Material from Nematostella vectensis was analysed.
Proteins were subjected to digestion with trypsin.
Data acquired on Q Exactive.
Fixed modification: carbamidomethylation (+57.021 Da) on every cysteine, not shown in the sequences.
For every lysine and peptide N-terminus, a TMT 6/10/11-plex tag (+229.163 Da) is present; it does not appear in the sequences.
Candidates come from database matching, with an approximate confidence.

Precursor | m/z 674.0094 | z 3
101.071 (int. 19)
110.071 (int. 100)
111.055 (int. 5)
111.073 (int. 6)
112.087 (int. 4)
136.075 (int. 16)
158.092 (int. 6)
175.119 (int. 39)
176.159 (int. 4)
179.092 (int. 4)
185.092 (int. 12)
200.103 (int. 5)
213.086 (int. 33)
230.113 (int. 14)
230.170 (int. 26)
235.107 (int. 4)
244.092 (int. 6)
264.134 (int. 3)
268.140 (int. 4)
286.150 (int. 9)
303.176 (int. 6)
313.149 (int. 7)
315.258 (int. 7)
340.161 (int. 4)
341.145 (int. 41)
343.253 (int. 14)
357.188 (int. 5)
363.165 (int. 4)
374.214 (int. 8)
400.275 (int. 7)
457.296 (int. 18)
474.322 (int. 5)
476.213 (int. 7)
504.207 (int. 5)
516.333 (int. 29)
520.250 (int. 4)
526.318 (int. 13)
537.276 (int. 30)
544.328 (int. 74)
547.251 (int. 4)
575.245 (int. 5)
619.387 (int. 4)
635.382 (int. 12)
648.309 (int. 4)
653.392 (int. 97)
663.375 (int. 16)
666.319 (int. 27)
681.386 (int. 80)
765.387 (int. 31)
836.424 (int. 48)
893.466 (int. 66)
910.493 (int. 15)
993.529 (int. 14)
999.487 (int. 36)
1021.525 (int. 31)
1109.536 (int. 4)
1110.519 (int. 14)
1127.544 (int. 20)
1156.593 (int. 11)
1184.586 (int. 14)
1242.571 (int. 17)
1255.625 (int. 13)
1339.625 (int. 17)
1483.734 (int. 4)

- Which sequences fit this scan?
  IGGSHPDQYAVEYAQR - 99%

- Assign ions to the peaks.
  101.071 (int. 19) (Q immonium)
110.071 (int. 100) (H immonium)
111.055 (int. 5) (unassigned)
111.073 (int. 6) (H immonium isotope)
112.087 (int. 4) (R-NH3 immonium)
136.075 (int. 16) (Y immonium)
158.092 (int. 6) (y1-NH3)
175.119 (int. 39) (y1)
176.159 (int. 4) (unassigned)
179.092 (int. 4) (unassigned)
185.092 (int. 12) (internal PD-CO)
200.103 (int. 5) (internal AQ)
213.086 (int. 33) (internal PD)
230.113 (int. 14) (unassigned)
230.170 (int. 26) (cleaved tag)
235.107 (int. 4) (internal YA)
244.092 (int. 6) (internal DQ)
264.134 (int. 3) (unassigned)
268.140 (int. 4) (unassigned)
286.150 (int. 9) (y2-NH3)
303.176 (int. 6) (y2)
313.149 (int. 7) (unassigned)
315.258 (int. 7) (a1)
340.161 (int. 4) (unassigned)
341.145 (int. 41) (internal PDQ)
343.253 (int. 14) (b1)
357.188 (int. 5) (y3-NH3)
363.165 (int. 4) (internal QYA)
374.214 (int. 8) (y3)
400.275 (int. 7) (b2)
457.296 (int. 18) (b3)
474.322 (int. 5) (unassigned)
476.213 (int. 7) (unassigned)
504.207 (int. 5) (internal PDQY)
516.333 (int. 29) (a4)
520.250 (int. 4) (y4-NH3)
526.318 (int. 13) (b4-H2O)
537.276 (int. 30) (y4)
544.328 (int. 74) (b4)
547.251 (int. 4) (unassigned)
575.245 (int. 5) (internal PDQYA)
619.387 (int. 4) (unassigned)
635.382 (int. 12) (unassigned)
648.309 (int. 4) (y5-H2O)
653.392 (int. 97) (a5)
663.375 (int. 16) (b5-H2O)
666.319 (int. 27) (y5)
681.386 (int. 80) (b5)
765.387 (int. 31) (y6)
836.424 (int. 48) (y7)
893.466 (int. 66) (b7)
910.493 (int. 15) (unassigned)
993.529 (int. 14) (a8)
999.487 (int. 36) (y8)
1021.525 (int. 31) (b8)
1109.536 (int. 4) (y9-H2O)
1110.519 (int. 14) (y9-NH3)
1127.544 (int. 20) (y9)
1156.593 (int. 11) (a9)
1184.586 (int. 14) (b9)
1242.571 (int. 17) (y10)
1255.625 (int. 13) (b10)
1339.625 (int. 17) (y11)
1483.734 (int. 4) (b12)

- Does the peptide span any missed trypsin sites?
  None.

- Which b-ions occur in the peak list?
  b1, b2, b3, b4, b5, b7, b8, b9, b10 and b12.